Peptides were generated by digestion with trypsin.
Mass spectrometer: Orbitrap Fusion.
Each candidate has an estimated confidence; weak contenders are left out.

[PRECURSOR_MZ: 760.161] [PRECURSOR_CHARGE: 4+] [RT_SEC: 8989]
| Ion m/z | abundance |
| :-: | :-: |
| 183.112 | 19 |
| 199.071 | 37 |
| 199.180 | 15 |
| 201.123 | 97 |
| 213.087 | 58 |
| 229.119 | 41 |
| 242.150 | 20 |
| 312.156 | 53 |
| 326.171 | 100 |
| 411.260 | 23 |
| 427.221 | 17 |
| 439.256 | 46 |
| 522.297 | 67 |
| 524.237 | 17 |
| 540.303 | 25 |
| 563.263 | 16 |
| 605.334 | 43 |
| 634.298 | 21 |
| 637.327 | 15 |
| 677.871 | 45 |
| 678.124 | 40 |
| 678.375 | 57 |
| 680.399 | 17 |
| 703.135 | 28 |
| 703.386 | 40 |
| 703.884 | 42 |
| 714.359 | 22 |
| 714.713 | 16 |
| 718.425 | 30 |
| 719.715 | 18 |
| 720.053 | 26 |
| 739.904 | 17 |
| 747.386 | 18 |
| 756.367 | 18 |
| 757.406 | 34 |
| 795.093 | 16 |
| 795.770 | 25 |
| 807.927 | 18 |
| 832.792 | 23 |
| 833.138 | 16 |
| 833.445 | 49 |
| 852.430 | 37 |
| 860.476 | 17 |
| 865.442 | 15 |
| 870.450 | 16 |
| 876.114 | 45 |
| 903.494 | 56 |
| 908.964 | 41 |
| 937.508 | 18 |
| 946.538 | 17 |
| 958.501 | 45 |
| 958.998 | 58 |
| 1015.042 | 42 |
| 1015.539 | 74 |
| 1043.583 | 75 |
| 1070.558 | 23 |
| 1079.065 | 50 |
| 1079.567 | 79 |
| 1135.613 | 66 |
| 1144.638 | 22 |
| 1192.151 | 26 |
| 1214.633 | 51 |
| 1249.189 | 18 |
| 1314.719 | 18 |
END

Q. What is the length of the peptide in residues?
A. It contains 27 residues.

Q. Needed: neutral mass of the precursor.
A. Subtract 1.00728 from the m/z and multiply the result by 4: 3036.615 Da.

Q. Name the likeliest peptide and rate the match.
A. EVTPDLIIQIVSDHYGLTPLDISSQKR [99%]

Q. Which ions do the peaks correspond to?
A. y5 at 605.334, y6 at 718.425, y7 at 833.445, y8 at 946.538, y9 at 1043.583, y9^2+ at 522.297, y10 at 1144.638, y12 at 1314.719, y14^2+ at 807.927, y15^2+ at 865.442, y16^2+ at 908.964, y17^2+ at 958.501, y18^2+ at 1015.042, y19^2+ at 1079.065, y19^3+ at 719.715, y20^2+ at 1135.613, y20^3+ at 757.406, y21^2+ at 1192.151, y21^3+ at 795.093, y22^3+ at 832.792, y24^3+ at 903.494, y24^4+ at 677.871, y25^4+ at 703.135, b2 at 229.119, b4 at 427.221, y19-NH3^2+ at 1070.558, b3-H2O at 312.156, b5-H2O at 524.237, b6-H2O at 637.327, a2 at 201.123, int(PD) at 213.087, int(IQ) at 242.150, int(PDL) at 326.171, int(PDLI) at 439.256, int(PDLIIQ) at 680.399, y24^4+ 13C at 678.124, y24^4+ 13C2 at 678.375, y25^4+ 13C at 703.386, y19^3+ 13C at 720.053, y17^2+ 13C at 958.998, y18^2+ 13C at 1015.539, y19^2+ 13C at 1079.567